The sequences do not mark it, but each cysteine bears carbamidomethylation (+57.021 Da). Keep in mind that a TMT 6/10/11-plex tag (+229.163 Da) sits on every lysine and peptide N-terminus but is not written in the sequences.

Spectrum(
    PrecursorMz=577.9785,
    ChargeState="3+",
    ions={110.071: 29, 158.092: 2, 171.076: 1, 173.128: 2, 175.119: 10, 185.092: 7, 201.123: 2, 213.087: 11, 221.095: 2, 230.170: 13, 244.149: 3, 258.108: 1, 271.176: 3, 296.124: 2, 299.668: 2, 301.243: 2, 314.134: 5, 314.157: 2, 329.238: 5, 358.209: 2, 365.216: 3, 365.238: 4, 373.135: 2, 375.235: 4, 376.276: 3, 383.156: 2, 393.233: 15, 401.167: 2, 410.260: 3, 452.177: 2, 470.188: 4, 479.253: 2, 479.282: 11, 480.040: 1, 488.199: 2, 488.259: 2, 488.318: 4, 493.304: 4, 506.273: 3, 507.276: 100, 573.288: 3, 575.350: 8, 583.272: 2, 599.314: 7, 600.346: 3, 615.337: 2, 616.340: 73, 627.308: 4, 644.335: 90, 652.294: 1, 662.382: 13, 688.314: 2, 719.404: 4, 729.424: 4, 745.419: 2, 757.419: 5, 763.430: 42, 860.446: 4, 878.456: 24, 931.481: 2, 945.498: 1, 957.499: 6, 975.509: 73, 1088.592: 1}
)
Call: YNHIPDTSSLSIR
Match confidence: 0.99
Chemical formula: C73[13C]4H123N20[15N]O24 | Share of listed intensity explained: 89% | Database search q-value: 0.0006
Assigned peaks: {"507.28": "b2", "644.34": "b3", "975.51": "y9", "616.34": "a3", "763.43": "y7", "110.07": "Imm-H", "878.46": "y8", "393.23": "b1", "662.38": "y6", "230.17": "intact tag", "213.09": "internal-PD", "479.28": "a2", "175.12": "y1", "575.35": "y5", "185.09": "internal-PD-28", "957.50": "y9-18", "757.42": "b4", "314.13": "internal-PDT", "729.42": "a4", "375.24": "y3", "627.31": "b3-17", "488.32": "y4", "365.24": "a1", "860.45": "y8-18", "271.18": "y2-17", "745.42": "y7-18", "296.12": "internal-PDT-18", "358.21": "y3-17", "488.20": "internal-PDTSS", "488.26": "y9^2", "401.17": "internal-PDTS", "479.25": "y9-18^2", "173.13": "internal-SL-28", "201.12": "internal-SL", "314.16": "b3-17^2", "158.09": "y1-17", "1088.59": "y10"}

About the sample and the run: The proteins were cleaved with trypsin. Recorded on Orbitrap Fusion Lumos.